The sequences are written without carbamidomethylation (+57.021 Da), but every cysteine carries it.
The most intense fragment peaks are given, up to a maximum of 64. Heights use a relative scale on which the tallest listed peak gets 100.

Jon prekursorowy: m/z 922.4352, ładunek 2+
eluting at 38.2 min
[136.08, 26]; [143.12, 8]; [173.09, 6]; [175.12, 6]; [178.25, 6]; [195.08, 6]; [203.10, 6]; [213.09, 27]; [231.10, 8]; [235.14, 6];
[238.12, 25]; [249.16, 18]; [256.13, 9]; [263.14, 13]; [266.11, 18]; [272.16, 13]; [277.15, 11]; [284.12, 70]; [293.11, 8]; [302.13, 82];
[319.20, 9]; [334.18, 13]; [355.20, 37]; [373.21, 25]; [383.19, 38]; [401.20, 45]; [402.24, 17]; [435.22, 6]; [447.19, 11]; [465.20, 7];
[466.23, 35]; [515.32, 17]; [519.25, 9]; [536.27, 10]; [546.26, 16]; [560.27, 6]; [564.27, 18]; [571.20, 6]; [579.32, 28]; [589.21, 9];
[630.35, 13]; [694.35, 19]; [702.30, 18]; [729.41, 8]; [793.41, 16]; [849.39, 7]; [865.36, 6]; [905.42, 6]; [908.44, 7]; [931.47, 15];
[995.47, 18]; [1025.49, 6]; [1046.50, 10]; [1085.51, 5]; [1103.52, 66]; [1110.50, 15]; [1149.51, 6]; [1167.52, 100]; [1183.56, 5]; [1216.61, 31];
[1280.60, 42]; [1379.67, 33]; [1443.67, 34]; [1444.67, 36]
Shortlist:
1. ETAVYIGDSDVDIM[+15.9949]TAK - 99%
Elemental formula: C78H126N18O31S
Monoisotopic mass: 1842.8557 Da
Error: +0.1 ppm
Explained intensity: 82%
Backbone bonds with an ion: 13 of 16
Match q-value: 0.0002
Order taken from the database: E1-T2, T15-K17
Peak labels: 136.08 immonium Y, 173.09 TA internal, 203.10 a2, 213.09 b2-H2O, 231.10 b2, 235.14 VY-CO internal, 249.16 YI-CO internal, 263.14 VY internal, 272.16 TAV internal, 277.15 YI internal, 284.12 b3-H2O, 302.13 b3, 319.20 y3, 334.18 AVY internal, 373.21 a4, 383.19 b4-H2O, 401.20 b4, 402.24 y4-CH4SO, 435.22 TAVY internal, 466.23 y4, 515.32 y5-CH4SO, 536.27 a5, 546.26 b5-H2O, 564.27 b5, 579.32 y5, 630.35 y6-CH4SO, 694.35 y6, 729.41 y7-CH4SO, 793.41 y7, 908.44 y8, 931.47 y9-CH4SO, 995.47 y9, 1046.50 y10-CH4SO, 1103.52 y11-CH4SO, 1110.50 y10, 1149.51 y11-H2O, 1167.52 y11, 1216.61 y12-CH4SO, 1280.60 y12, 1379.67 y13-CH4SO, 1443.67 y13, 1444.67 y13 iso1

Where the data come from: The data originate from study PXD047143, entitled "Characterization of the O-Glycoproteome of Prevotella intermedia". The specimen is from Prevotella intermedia ATCC 25611 = DSM 20706. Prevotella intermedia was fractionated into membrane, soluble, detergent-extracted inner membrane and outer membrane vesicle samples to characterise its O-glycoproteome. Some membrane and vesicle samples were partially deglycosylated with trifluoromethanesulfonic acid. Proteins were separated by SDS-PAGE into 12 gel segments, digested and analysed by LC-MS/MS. Conditions of this sample: strain: ATCC 25611. Digestion: trypsin. The peptide ions were fragmented by HCD; the mass spectrometer was Orbitrap Fusion Lumos.